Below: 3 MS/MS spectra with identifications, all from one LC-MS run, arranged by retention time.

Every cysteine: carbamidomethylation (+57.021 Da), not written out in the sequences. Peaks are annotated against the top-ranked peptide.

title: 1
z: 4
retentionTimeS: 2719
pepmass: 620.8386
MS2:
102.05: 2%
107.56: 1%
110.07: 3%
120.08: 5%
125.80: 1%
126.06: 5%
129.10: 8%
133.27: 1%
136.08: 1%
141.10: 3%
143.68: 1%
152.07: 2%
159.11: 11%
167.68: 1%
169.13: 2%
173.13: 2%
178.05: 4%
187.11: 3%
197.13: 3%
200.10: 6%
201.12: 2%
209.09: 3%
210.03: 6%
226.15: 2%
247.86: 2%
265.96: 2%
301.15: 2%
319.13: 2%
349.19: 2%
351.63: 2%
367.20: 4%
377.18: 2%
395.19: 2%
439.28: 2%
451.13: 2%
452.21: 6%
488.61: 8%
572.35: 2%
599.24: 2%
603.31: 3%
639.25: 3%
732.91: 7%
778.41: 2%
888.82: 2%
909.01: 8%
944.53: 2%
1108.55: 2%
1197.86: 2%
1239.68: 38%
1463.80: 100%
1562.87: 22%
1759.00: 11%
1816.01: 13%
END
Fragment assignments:
197.13,y3++
1463.80,y12+
488.61,y12+++
1562.87,y13+
1759.00,y15+
1816.01,y16+
209.09,b2+
395.19,b4+
452.21,b5+
377.18,b4-H2O+
367.20,a4+
159.11,internal SV-CO
187.11,internal SV
200.10,internal GAA
110.07,immonium H
120.08,immonium F
Peptide call: (-17.03)-QPSVGAAAGPVVPPCPGRIRHFKV 90%

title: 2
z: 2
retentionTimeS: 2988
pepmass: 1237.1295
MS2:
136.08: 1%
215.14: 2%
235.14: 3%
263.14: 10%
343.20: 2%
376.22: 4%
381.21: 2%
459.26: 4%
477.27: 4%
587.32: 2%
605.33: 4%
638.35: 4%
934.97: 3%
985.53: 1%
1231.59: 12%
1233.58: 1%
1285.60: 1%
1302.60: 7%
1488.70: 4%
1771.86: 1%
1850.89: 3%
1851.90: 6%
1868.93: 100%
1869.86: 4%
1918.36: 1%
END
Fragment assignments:
1231.59,y12+
1302.60,y13+
1488.70,y15+
1771.86,y18+
1868.93,y19+
934.97,y19++
263.14,b2+
376.22,b3+
477.27,b4+
605.33,b5+
985.53,b9+
1285.60,y13-NH3+
1851.90,y19-NH3+
459.26,b4-H2O+
587.32,b5-H2O+
235.14,a2+
215.14,internal LT
343.20,internal LTQ
381.21,internal PPSV
136.08,immonium Y
Peptide call: YVLTQPPSVSVAPGQTARITCGGN 90%

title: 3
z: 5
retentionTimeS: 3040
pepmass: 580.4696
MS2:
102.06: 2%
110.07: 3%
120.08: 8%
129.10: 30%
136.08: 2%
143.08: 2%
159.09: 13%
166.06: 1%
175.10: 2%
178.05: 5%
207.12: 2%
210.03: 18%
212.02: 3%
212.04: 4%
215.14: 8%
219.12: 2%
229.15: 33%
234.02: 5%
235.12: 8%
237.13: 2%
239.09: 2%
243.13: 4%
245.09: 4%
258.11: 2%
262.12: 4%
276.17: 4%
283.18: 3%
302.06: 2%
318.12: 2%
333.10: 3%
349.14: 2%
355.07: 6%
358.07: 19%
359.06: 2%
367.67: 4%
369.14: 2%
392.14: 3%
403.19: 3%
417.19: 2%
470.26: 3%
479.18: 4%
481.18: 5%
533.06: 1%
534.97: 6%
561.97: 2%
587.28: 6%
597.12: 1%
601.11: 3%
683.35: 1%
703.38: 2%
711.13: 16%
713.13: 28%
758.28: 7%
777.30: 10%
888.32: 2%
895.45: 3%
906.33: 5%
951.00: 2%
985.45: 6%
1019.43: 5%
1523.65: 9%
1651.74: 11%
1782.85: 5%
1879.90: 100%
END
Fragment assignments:
229.15,y2+
895.45,y7+
1782.85,y14+
1879.90,y15+
243.13,b2+
417.19,b7++
1019.43,b9+
215.14,a2+
258.11,internal AAD
392.14,internal FDE
102.06,immonium E
110.07,immonium H
120.08,immonium F
136.08,immonium Y
Peptide call: LEKCCAAADPHECYAKVFDEFKPL 90%

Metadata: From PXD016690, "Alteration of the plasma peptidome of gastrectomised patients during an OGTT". Sample origin: Homo sapiens. The study asks how gastric surgery changes the plasma gut hormone response to an oral glucose tolerance test. Plasma from gastrectomised and control individuals was profiled by peptidomics to monitor insulin and incretin peptides together. Sample details: material: blood plasma; extract: acetonitrile precipitation and HLB solid-phase extraction (peptides). Digestion enzyme: none used. The instrument used was Q Exactive.